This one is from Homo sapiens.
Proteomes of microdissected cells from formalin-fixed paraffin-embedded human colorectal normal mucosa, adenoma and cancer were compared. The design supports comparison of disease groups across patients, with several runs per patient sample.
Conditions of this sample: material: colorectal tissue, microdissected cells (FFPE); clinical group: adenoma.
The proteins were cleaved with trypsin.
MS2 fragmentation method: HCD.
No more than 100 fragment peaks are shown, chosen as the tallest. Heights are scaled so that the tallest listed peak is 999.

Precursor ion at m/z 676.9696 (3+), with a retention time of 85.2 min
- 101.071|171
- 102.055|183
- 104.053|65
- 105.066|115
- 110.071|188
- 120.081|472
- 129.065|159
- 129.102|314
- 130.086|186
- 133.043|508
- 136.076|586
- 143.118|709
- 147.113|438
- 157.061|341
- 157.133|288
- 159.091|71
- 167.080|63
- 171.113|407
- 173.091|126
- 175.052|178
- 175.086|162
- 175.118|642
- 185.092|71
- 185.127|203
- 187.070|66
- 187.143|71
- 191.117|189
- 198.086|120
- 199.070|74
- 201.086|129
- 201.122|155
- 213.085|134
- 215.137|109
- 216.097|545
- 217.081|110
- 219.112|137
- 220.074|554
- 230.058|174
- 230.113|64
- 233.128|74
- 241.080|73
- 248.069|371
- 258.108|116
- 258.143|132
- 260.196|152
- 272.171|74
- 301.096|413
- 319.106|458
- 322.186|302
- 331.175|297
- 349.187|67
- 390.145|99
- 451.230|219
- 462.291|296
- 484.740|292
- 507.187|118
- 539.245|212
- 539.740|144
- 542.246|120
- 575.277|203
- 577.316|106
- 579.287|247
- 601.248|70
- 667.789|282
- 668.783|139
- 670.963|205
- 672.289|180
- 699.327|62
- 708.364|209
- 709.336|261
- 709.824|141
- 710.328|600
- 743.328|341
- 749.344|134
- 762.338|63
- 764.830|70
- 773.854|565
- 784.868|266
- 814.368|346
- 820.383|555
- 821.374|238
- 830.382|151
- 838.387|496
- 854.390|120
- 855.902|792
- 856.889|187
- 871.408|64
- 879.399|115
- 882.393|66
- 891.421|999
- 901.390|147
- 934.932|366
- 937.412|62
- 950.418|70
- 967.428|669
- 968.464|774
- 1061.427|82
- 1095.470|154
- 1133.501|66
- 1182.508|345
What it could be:
#1 C(+57.02)SAAAAREEDPYMDTTLK - firm, 99%
Elemental formula: C83H133N23O32S2
Monoisotopic mass: 2027.8928 Da
Precursor mass error: -2.9 ppm
Bond coverage: 13 of 17
Protein's organism: Homo sapiens
Neutral mass: 2027.887 Da
Order taken from the database: R7-E9, P11-Y12
Fragment ions: 891.421 = y16++, 855.902 = y15++, 968.464 = y8+, 136.076 = immonium Y, 820.383 = y14++, 220.074 = a2+, 133.043 = a1+, 319.106 = b3+, 147.113 = y1+, 301.096 = b3-H2O+, 248.069 = b2+, 934.932 = y17++, 129.102 = y1-H2O+, 462.291 = y4+, 484.740 = y8++, 784.868 = y13++, 708.364 = y6+, 670.963 = precursor-H2O+++, 130.086 = y1-NH3+, 102.055 = immonium E, 230.058 = b2-H2O+, 260.196 = y2+, 749.344 = y12++, 542.246 = y9++, 854.390 = y7-NH3+, 507.187 = internal-DPYM, 577.316 = y5+, 390.145 = b4+, 1061.427 = b10+, 104.053 = immonium M, 230.113 = internal-SAA